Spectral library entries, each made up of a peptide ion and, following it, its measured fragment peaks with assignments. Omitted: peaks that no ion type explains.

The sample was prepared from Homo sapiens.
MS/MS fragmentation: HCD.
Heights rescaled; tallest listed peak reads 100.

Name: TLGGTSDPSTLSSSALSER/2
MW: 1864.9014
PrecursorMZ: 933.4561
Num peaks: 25
159.076 7 int. GT
175.119 20 y1
187.144 47 a2
215.139 23 b2
216.097 10 int. GGT
391.192 15 y3
412.219 8 b5-H2O
504.278 4 y4
575.312 8 y5
614.275 12 b7-H2O
617.820 16 y12++
632.288 16 b7
662.342 10 y6
749.389 12 y7
798.358 3 b9-H2O
817.385 3 y17-H2O++
826.380 4 y17++
836.410 38 y8
924.946 3 precursor-NH3++
949.487 18 y9
1050.543 14 y10
1137.557 10 y11
1216.601 4 y12-H2O
1234.626 100 y12
1349.656 13 y13
Estimated probability: 99%

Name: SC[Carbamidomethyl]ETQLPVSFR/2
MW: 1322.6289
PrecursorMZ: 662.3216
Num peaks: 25
101.071 12 Imm-Q
102.055 14 Imm-E
120.080 14 Imm-F
133.043 8 Imm-C(cam)
175.118 29 y1
187.107 8 int. VS
197.128 6 int. PV
212.102 7 int. TQ-H2O
220.074 10 a2
230.113 10 int. TQ
242.149 5 int. QL
248.069 42 b2
290.079 6 int. C[Carbamidomethyl]E
322.186 5 y2
377.111 14 b3
392.192 5 y3-NH3
409.219 12 y3
460.148 8 b4-H2O
478.159 6 b4
588.311 8 y5-NH3
605.339 100 y5
718.423 33 y6
846.481 20 y7
947.528 35 y8
1076.570 30 y9
Estimated probability: 99%

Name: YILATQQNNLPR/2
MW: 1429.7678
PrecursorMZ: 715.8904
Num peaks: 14
136.076 78 Imm-Y
175.119 9 y1
249.160 100 a2
272.171 46 y2
277.155 58 b2
390.238 15 b3
485.756 8 y8++
568.811 13 y10-H2O++
613.342 13 y5
741.400 38 y6
869.457 36 y7
970.507 75 y8
1041.543 62 y9
1154.625 76 y10
Estimated probability: 99%

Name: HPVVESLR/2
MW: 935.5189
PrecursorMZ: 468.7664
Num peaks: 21
110.072 73 Imm-H
158.092 7 y1-NH3
169.133 36 int. PV-CO
175.119 18 y1
197.128 24 int. PV
217.107 2 b2-H2O
235.119 40 b2
288.204 2 y2
296.197 2 int. PVV
316.177 40 b3-H2O
358.207 2 y3-NH3
375.235 21 y3
400.237 23 y7++
425.239 3 int. PVVE
459.761 100 precursor-H2O++
504.278 15 y4
603.345 85 y5
631.320 3 b6-H2O
702.414 43 y6
744.408 3 b7-H2O
799.467 76 y7
Estimated probability: 99%